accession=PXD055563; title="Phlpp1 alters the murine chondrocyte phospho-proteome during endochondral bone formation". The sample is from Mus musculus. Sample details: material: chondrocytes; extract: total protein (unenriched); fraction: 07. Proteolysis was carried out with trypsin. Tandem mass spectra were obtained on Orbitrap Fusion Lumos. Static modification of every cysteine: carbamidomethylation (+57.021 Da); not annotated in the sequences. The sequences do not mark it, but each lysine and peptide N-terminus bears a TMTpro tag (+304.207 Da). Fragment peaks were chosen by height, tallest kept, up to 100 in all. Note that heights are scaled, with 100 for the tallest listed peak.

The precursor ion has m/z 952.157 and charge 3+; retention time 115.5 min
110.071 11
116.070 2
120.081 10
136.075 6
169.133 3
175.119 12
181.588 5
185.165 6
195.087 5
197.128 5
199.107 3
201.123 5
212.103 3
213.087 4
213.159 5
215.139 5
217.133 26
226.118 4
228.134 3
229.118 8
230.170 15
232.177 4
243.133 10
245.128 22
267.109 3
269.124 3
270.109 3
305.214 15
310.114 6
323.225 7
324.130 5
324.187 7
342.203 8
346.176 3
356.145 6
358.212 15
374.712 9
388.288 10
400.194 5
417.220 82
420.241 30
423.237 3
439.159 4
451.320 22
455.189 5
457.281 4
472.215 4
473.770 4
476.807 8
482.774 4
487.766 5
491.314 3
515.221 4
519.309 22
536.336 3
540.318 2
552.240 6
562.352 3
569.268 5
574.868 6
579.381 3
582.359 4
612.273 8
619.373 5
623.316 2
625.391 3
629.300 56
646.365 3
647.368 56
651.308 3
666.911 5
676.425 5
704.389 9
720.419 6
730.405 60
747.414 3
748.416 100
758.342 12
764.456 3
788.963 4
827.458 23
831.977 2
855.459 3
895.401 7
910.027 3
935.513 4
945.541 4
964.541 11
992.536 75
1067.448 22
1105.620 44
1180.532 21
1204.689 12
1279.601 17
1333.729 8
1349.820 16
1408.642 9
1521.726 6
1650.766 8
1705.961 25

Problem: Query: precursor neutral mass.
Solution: Take the m/z, subtract 1.00728, multiply what remains by 3, and you get 2853.449 Da.

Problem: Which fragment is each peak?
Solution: 175.119 = y1 | 417.220 = y4 | 629.300 = y6 | 758.342 = y7 | 895.401 = y8 | 1067.448 = y10 | 1180.532 = y11 | 1279.601 = y12 | 1408.642 = y13 | 1521.726 = y14 | 1650.766 = y15 | 420.241 = b1 | 519.309 = b2 | 647.368 = b3 | 748.416 = b4 | 992.536 = b6 | 1105.620 = b7 | 1204.689 = b8 | 1333.729 = b9 | 400.194 = y4-NH3 | 515.221 = y5-NH3 | 612.273 = y6-NH3 | 730.405 = b4-H2O | 827.458 = b5-H2O | 491.314 = a2 | 619.373 = a3 | 720.419 = a4 | 964.541 = a6 | 185.165 = internal LV-CO | 195.087 = internal GH | 199.107 = internal TP | 201.123 = internal VE-CO | 213.087 = internal PD | 213.159 = internal LV | 215.139 = internal EL-CO | 217.133 = internal PF-CO | 228.134 = internal VQ | 229.118 = internal VE | 243.133 = internal EL | 245.128 = internal PF | 267.109 = internal HE | 270.109 = internal PDG | 310.114 = internal DGH | 324.130 = internal GHE | 342.203 = internal LVE | 346.176 = internal TPF | 358.212 = internal PFL | 439.159 = internal DGHE | 455.189 = internal PDGGQ | 457.281 = internal PFLV | 110.071 = H immonium | 120.081 = F immonium | 305.214 = whole tag

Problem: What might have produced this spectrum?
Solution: DVQTPFLVELEVLDGHEPDGGQR
P(correct): 99%

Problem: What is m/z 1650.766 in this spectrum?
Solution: That's y15 at m/z 1650.766, in other words the last 15 residues (ELEVLDGHEPDGGQR), charge 1+.